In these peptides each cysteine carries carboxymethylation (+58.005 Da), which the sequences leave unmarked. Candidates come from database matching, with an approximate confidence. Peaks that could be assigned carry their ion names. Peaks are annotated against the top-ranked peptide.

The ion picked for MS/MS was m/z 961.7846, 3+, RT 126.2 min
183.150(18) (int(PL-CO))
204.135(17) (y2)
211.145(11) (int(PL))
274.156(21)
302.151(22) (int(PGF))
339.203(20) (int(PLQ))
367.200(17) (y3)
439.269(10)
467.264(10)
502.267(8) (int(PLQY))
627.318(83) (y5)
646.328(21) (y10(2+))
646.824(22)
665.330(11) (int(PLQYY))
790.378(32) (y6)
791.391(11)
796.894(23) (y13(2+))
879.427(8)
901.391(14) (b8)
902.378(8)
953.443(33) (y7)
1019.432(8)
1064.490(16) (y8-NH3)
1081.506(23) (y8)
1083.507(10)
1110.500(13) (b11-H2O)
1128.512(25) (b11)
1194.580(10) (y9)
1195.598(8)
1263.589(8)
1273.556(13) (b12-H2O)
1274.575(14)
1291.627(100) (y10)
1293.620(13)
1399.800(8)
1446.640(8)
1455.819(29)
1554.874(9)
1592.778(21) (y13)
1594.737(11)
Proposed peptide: VGTM(ox)EYFGLGGYPGFPLQYYPYYGK [0.90]
Elemental formula: C141H187N27O37S; Calculated monoisotopic mass: 2882.3302 Da; Error: +0.6 ppm; Intensity explained: 72%; Backbone bonds with an ion: 11 of 24; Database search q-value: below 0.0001; Measured neutral mass: 2882.332 Da

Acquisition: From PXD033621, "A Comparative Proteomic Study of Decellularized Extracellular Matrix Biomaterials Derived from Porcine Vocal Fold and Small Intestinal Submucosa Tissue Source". The sample was sourced from Sus scrofa. Sample details: material: vocal fold; treatment: decellularized. Protease for the digest: trypsin. Spectra were acquired on Orbitrap Fusion.